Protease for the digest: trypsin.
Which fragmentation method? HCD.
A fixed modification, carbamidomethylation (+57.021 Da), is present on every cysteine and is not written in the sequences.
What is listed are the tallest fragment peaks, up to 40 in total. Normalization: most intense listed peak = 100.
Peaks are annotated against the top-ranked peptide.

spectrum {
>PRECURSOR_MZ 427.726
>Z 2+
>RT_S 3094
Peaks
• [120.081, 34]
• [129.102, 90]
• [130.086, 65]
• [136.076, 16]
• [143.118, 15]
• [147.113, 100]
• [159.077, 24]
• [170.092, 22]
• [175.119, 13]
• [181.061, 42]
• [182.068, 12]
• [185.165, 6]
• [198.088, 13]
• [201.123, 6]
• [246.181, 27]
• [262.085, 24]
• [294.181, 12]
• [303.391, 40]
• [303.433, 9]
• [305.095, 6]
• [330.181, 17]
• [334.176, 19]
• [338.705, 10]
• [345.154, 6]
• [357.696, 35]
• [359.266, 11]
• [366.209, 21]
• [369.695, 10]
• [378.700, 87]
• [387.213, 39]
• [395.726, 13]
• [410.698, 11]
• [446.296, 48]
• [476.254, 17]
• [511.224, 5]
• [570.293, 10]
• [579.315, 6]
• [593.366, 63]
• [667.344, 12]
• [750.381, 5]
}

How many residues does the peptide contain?
7 amino acid residues.

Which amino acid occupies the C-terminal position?
It is lysine (K).

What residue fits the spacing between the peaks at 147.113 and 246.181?
Gap of 99.068 observed, consistent with residue mass 99.068 for valine (V).

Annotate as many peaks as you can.
y1 +K = 147.113 | y2 +V = 246.181 | y3 +L = 359.266 | y4 +S = 446.296 | y5 +F = 593.366 | b2 +NM[+15.9949] = 262.085 | y1-H2O = 129.102 | y1-NH3 = 130.086 | b2-CH4SO = 198.088 | b3-CH4SO = 345.154 | parent-CH4SO^2+ = 395.726 | F immonium = 120.081

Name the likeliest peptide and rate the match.
- NM[+15.9949]FSLVK, 99%